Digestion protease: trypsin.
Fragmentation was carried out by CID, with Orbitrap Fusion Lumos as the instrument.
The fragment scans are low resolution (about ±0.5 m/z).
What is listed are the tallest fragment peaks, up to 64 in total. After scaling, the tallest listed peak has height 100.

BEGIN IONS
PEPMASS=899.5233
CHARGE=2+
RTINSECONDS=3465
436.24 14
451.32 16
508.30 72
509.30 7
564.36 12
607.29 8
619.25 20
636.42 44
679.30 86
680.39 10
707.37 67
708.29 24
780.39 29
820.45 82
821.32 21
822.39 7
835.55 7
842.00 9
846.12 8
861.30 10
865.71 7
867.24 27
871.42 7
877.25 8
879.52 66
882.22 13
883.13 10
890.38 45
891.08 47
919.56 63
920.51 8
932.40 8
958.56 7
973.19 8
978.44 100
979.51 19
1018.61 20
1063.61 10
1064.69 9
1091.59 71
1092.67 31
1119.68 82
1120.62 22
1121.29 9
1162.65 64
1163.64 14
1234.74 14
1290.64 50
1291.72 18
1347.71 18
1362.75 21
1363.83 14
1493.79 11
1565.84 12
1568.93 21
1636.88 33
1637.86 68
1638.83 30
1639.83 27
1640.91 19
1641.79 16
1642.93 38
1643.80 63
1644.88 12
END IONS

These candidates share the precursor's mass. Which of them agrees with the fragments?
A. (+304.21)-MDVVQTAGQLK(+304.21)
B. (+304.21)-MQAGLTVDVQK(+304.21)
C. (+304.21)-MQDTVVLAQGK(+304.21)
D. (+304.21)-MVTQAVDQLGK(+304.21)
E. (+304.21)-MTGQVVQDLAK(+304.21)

Option C. Matching b and y ions: 9 for A, 8 for B, 20 for C, 9 for D and 7 for E.

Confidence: confident
Matched peaks:
b6: 978.44
b3: 679.30
y8: 1119.68
y5: 820.45
y2: 508.30
b7: 1091.59
y4: 707.37
b5: 879.52
b8: 1162.65
y6: 919.56
b9: 1290.64
precursor-H2O^2: 890.38
y3: 636.42
b7 M+1: 1092.67
b4: 780.39
y4 M+1: 708.29
y8 M+1: 1120.62
y10: 1362.75
y5 M+1: 821.32
y7: 1018.61
y3-NH3: 619.25
b6 M+1: 979.51
b10: 1347.71
b9 M+1: 1291.72
y1: 451.32
b1: 436.24
y9: 1234.74
y10 M+1: 1363.83
b8 M+1: 1163.64
b2: 564.36
b3 M+1: 680.39
a7: 1063.61
y6 M+1: 920.51
y2 M+1: 509.30